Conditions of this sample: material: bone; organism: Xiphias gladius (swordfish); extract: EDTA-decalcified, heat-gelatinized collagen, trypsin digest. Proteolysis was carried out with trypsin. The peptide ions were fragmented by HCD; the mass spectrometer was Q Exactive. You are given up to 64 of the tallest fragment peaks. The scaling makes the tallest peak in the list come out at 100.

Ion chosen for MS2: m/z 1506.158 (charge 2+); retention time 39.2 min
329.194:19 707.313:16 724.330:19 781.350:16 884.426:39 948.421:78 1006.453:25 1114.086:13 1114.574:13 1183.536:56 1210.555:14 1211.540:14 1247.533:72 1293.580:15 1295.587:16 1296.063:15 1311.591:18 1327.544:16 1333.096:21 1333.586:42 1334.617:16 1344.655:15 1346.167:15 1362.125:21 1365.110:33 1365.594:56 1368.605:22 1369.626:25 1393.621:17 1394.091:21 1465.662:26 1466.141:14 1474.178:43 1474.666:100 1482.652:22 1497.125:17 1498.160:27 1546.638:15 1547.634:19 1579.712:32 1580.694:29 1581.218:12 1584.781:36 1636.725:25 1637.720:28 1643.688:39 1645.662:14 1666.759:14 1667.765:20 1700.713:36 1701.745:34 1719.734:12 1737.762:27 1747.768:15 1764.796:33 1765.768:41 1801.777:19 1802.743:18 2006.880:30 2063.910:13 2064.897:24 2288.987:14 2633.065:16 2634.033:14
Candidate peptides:
  GPP[Oxidation]GPAGSSGPQGFTGPP[Oxidation]GEP[Oxidation]GEAGASGP[Oxidation]M[Oxidation]GP[Oxidation]R (0.35)
Labelled peaks: b(9) at 724.330, b(10) at 781.350, y(10)-CH4SO at 884.426, y(10) at 948.421, b(12) at 1006.453, y(13)-CH4SO at 1183.536, b(14) at 1210.555, y(13) at 1247.533, b(15)-H2O at 1293.580, b(15) at 1311.591, b(16) at 1368.605, b(17) at 1465.662, y(16)-CH4SO at 1482.652, precursor-H2O 2+ at 1497.125, y(16) at 1546.638, y(16) isotope at 1547.634, y(18)-CH4SO at 1636.725, y(18)-CH4SO isotope at 1637.720, y(17) at 1643.688, y(18) at 1700.713, y(19)-CH4SO at 1737.762, b(20)-NH3 at 1747.768, b(20) at 1764.796, y(19) at 1801.777, b(23) at 2063.910, b(23) isotope at 2064.897